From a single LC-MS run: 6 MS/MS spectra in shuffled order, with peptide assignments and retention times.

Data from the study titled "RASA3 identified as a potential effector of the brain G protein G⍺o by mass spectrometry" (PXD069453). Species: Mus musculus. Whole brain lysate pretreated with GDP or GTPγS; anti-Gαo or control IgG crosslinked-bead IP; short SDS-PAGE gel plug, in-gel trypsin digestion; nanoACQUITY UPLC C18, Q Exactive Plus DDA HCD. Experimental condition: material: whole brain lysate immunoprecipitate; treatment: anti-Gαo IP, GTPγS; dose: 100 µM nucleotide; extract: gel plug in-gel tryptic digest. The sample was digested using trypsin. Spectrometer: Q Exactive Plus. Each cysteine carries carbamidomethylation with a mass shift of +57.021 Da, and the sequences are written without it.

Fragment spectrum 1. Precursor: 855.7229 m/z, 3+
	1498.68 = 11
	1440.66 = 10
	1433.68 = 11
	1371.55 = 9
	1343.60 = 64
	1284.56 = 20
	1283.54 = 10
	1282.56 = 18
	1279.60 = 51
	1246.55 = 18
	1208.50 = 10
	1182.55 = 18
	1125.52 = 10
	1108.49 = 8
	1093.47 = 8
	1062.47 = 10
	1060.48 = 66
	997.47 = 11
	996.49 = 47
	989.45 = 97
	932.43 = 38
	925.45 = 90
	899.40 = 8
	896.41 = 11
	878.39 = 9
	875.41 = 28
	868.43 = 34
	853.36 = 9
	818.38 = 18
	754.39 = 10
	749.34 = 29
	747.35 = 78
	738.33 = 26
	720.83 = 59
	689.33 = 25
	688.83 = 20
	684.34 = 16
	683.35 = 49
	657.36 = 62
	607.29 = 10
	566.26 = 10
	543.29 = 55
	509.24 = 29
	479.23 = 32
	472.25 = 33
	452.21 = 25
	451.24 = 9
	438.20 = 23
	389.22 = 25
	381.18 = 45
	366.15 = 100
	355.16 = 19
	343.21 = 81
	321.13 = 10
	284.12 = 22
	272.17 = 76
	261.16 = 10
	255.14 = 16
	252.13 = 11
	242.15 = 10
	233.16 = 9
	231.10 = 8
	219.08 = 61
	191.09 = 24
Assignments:
mz,ion
191.09,a2
219.08,b2
233.16,internal-FL-28
242.15,internal-LQ
252.13,internal-GPP
255.14,y2-17
261.16,internal-FL
272.17,y2
284.12,internal-PGE
343.21,y3
355.16,internal-PGEA
366.15,b3
381.18,internal-PPGE
389.22,internal-FLQ
451.24,a4
452.21,internal-PPGEA
472.25,y4
479.23,b4
509.24,internal-PPGEAG
543.29,y5
607.29,b5
683.35,y7-64
688.83,y16-64^2+
689.33,y16-64^2+ isotope
720.83,y16^2+
738.33,b6
747.35,y7
749.34,y17^2+
754.39,y8-64
818.38,y8
868.43,y10-64
875.41,y9
878.39,b8-18
896.41,b8
925.45,y11-64
932.43,y10
989.45,y11
996.49,y12-64
1060.48,y12
1125.52,y13-64
1182.55,y14-64
1246.55,y14
1279.60,y15-64
1343.60,y15
1433.68,y17-64
1440.66,y16
Sequences that fit:
  SMFLQMGTTAGPPGEAGGGAGM(ox)AEAPR	high, 99%
RT: 110.8 min

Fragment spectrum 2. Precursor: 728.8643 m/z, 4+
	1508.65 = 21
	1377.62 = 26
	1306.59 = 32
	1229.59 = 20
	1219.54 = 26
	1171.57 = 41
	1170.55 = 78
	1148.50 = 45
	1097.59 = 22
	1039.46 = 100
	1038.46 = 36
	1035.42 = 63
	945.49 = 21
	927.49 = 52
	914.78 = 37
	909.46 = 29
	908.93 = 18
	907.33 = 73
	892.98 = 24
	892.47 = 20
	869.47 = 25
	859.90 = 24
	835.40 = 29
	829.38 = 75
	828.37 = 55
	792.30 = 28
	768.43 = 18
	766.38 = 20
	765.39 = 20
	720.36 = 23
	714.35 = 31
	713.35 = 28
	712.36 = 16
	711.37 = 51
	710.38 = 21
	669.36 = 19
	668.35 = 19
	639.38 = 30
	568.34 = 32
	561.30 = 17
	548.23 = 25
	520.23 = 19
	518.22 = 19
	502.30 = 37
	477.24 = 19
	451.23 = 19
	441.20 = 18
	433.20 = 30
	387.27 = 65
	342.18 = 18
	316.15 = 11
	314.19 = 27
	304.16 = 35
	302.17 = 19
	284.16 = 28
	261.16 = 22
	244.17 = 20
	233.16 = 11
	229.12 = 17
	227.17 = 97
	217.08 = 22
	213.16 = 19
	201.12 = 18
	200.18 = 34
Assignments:
mz,ion
304.16,y2
316.15,internal-VSE
433.20,y3
518.22,y8^2+
548.23,y4
669.36,b20^3+
792.30,y6
859.90,y15^2+
892.47,b9-17
907.33,y7
914.78,y25^3+
1035.42,y8
1097.59,b11
1148.50,y9
1219.54,y10
1306.59,y11
1377.62,y12
1508.65,y13
Sequences that fit:
  AVSEVVRPASTPPIMASAIKDEDDEER	high, 99%
RT: 101.1 min

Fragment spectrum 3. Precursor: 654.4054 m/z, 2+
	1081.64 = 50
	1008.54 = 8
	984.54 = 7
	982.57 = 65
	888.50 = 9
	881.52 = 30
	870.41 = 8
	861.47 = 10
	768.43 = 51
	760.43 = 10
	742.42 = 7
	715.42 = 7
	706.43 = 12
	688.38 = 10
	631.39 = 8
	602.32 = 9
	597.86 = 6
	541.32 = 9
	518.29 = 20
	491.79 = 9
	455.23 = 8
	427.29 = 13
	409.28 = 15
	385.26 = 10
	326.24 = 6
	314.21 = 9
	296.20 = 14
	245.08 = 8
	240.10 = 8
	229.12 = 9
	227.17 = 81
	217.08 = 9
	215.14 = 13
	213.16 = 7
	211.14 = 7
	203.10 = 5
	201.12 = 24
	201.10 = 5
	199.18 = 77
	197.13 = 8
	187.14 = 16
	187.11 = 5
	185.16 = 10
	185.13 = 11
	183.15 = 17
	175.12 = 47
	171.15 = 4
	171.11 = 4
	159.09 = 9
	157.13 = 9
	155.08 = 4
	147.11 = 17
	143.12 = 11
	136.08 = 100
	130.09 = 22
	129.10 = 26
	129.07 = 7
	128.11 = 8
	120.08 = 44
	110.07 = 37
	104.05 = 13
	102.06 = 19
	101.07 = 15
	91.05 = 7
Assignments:
mz,ion
102.06,imm E
110.07,imm H
175.12,y1
185.16,internal-LV-28
187.14,internal-TL-28
197.13,internal-TL-18
199.18,a2
201.12,internal-VT
213.16,internal-LV
215.14,internal-TL
227.17,b2
296.20,internal-LVT-18
314.21,internal-LVT
326.24,b3
409.28,b4-18
427.29,b4
491.79,y8^2+
518.29,y4
541.32,y9^2+
597.86,y10^2+
768.43,y6
881.52,y7
982.57,y8
1081.64,y9
Sequences that fit:
  ILVTLLHTLER	high, 99%
RT: 126.0 min

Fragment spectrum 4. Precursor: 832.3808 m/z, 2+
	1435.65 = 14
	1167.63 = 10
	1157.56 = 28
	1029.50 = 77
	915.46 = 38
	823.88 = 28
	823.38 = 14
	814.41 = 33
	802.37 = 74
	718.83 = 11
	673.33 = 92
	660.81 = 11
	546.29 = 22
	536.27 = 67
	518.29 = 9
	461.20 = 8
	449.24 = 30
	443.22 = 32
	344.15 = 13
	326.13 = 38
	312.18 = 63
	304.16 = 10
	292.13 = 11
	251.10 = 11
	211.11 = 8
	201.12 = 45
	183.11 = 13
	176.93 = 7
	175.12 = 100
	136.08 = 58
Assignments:
mz,ion
136.08,imm Y
175.12,y1
201.12,a2
211.11,b2-18
292.13,internal-YQ
312.18,y2
326.13,b3-18
344.15,b3
449.24,y3
536.27,y4
660.81,y10^2+
673.33,y5
802.37,y6
823.38,precursor-18^2+
823.88,precursor-17^2+
915.46,y7
1029.50,y8
1157.56,y9
1435.65,y11
Sequences that fit:
  EVDYQNLEHSHHR	high, 99%
RT: 38.4 min

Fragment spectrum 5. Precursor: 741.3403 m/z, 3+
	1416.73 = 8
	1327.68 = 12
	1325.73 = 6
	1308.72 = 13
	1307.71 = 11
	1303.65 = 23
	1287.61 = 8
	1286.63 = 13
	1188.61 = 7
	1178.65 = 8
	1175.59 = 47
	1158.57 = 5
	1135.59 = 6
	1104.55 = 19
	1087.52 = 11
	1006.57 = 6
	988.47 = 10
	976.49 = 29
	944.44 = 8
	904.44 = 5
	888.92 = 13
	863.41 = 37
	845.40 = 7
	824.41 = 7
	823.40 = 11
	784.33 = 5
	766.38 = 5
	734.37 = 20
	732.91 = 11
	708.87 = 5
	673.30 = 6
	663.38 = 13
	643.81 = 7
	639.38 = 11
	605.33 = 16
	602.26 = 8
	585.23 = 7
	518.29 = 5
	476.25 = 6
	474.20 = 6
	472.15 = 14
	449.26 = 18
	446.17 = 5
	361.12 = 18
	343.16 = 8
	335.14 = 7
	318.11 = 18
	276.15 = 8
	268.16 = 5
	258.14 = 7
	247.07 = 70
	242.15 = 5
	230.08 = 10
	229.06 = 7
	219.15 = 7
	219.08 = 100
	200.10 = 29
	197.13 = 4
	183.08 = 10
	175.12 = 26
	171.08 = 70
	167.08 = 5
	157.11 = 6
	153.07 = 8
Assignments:
mz,ion
200.10,internal-AQ
219.08,a2
229.06,b2-18
230.08,internal-ND
242.15,internal-LQ
247.07,b2
258.14,y2-18
276.15,y2
318.11,b3
343.16,internal-NDL
361.12,internal-MND
446.17,b4
474.20,internal-MNDL
518.29,y4
605.33,y5
643.81,y11-17^2+
708.87,y12^2+
734.37,y6
766.38,y13^2+
823.40,y14^2+
845.40,y7-18
863.41,y7
888.92,y15^2+
944.44,y16-17^2+
976.49,y8
988.47,y17^2+
1087.52,y9-17
1104.55,y9
1158.57,y10-17
1175.59,y10
1286.63,y11-17
1303.65,y11
1416.73,y12
Sequences that fit:
  DMAQMNDLQAQIEESNKEK	high, 99%
RT: 98.0 min

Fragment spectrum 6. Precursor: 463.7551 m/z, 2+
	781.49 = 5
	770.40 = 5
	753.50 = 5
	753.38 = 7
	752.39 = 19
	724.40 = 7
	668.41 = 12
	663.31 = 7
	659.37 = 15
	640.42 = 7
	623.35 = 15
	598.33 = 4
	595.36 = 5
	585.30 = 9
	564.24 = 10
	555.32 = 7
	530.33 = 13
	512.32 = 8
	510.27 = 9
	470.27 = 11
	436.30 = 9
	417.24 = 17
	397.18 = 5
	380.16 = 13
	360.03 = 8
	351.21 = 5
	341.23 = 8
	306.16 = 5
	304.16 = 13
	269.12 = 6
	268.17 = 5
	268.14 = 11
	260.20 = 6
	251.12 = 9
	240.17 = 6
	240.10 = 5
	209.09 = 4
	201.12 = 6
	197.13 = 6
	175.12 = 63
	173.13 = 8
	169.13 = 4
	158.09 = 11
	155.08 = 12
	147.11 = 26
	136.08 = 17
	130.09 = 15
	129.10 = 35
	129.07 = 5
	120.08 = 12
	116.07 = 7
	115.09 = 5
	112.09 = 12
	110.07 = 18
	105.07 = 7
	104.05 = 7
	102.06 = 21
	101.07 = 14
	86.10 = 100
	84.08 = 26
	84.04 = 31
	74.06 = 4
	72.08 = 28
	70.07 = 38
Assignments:
mz,ion
84.04,a1
86.10,imm L/I
101.07,imm Q
102.06,imm E
112.09,imm R-17
158.09,y1-17
175.12,y1
251.12,b2-17
268.14,b2
304.16,y2
380.16,b3-17
397.18,b3
417.24,y3
510.27,b4
512.32,y4-18
530.33,y4
595.36,a5
623.35,b5
659.37,y5
724.40,a6
752.39,b6
Sequences that fit:
  (pyro)-QRELLER	high, 99%
RT: 60.2 min